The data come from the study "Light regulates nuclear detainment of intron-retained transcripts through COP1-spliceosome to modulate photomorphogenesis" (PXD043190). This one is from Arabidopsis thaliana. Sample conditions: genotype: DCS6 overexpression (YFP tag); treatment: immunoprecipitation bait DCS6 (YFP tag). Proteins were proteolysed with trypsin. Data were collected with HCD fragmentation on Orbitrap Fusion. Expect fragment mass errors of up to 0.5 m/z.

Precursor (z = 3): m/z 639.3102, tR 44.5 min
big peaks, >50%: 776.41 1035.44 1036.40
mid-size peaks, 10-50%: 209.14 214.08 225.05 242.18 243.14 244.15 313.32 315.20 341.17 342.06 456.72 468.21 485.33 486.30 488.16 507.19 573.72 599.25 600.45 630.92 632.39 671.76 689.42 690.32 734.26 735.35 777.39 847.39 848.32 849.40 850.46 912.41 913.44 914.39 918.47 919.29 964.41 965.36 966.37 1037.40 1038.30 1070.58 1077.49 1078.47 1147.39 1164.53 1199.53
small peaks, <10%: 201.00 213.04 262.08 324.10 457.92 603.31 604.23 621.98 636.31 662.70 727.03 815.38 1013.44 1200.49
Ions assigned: y2 262.08, y5 599.25, y7 815.38, y8 912.41, y9 1013.44, y9(2+) 507.19, y11 1199.53, y11(2+) 600.45, y13(2+) 671.76, y4-H2O 468.21, a7 689.42, y8 M+1 913.44, y11 M+1 1200.49
Suggested sequence: IAFNEAAGETPSELSHSR
Estimated confidence: very high, 99%
Next best: -
Chemical formula: C81H126N24O30
Monoisotopic mass: 1914.9072 Da
Protein's organism: Arabidopsis thaliana
Measured neutral mass: 1914.909 Da
Cleavage: one end was not made by the enzyme